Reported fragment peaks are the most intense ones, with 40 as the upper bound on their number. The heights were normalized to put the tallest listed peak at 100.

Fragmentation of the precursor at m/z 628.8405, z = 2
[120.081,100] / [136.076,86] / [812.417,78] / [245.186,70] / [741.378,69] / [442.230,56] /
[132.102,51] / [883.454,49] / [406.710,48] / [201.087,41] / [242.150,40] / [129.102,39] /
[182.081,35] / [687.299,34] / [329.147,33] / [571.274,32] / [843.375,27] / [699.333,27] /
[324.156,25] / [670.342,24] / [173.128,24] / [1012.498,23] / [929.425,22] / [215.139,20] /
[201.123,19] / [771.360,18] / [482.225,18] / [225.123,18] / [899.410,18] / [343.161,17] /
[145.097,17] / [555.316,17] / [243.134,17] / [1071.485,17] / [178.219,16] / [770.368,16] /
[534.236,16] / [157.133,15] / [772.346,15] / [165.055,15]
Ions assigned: [(132.10, "y1 +I"), (245.19, "y2 +L"), (242.15, "b2 +IQ"), (442.23, "b4 +AE"), (555.32, "b5 +I"), (670.34, "b6 +D"), (741.38, "b7 +A"), (812.42, "b8 +A"), (883.45, "b9 +A"), (1012.50, "b10 +E"), (225.12, "b2-NH3"), (329.15, "QAE internal"), (343.16, "AAAE internal")]
Plausible peptides:
1. IQAEIDAAAELI | 99%
Elemental formula: C55H93N13O20 | Calculated monoisotopic mass: 1255.6660 Da | Bonds covered: 9 of 11 | Protein match: Delta-1-pyrroline-5-carboxylate dehydrogenase, mitochondrial (ALDH4A1, P30038) | Location: 156-167 | Measured neutral mass: 1255.666 Da | Residues the ladder does not order: I1-Q2, A3-E4

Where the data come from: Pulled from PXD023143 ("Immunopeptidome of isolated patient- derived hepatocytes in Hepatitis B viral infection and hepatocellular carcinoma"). Organism(s): Homo sapiens. Sample conditions: extract: HLA-I bound peptides (immunoprecipitation). Enzyme: none (no digestion step). Acquisition details: instrument Orbitrap Fusion Lumos, fragmentation HCD.